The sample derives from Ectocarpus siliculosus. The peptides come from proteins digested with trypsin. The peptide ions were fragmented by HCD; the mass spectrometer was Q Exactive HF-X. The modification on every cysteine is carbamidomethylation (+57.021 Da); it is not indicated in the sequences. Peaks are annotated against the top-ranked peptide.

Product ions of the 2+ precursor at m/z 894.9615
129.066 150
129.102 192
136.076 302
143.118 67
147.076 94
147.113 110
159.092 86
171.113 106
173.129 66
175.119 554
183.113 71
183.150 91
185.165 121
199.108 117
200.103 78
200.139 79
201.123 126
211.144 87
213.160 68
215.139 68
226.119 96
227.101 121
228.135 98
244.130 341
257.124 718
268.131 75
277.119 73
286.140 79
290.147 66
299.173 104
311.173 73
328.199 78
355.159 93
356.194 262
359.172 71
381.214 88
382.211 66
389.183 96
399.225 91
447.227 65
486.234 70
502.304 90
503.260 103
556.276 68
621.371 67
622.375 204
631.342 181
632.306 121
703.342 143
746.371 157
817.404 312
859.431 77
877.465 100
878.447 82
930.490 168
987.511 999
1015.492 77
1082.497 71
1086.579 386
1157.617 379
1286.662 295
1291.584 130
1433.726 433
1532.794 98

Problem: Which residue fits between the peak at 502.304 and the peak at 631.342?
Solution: gap=129.038; residue=glutamate (E); residue mass=129.043

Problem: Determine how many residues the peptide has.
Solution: 17 residues.

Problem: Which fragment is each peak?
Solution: 175.12 y1 +R; 290.15 y2 +D; 502.30 y4 +IV; 631.34 y5 +E; 746.37 y6 +D; 817.40 y7 +A; 930.49 y8 +L; 987.51 y9 +G; 1086.58 y10 +V; 1157.62 y11 +A; 1286.66 y12 +E; 1433.73 y13 +F; 1532.79 y14 +V; 129.07 b2 +GA; 257.12 b3 +Q; 356.19 b4 +V; 503.26 b5 +F; 632.31 b6 +E; 703.34 b7 +A; 859.43 b9 +VG; 486.23 b5-NH3; 328.20 a4; 143.12 int AV-CO; 171.11 int AV; 185.17 int IV-CO; 200.10 int AQ; 200.14 int QV-CO; 213.16 int IV; 228.14 int QV; 277.12 int FE; 299.17 int AQV; 447.23 int VFEA

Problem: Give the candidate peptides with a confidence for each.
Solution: GAQVFEAVGLADEIVDR
Match confidence: 99%

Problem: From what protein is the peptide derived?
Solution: Glutamate synthase (NADH/NADPH-dependent), C-terminal part (GOGAT, D8LCE0), residues 507 to 523.

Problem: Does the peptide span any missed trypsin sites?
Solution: No, none.

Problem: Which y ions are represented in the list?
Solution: y1, y2, y4, y5, y6, y7, y8, y9, y10, y11, y12, y13 and y14.

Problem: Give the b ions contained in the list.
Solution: b2, b3, b4, b5, b6, b7 and b9.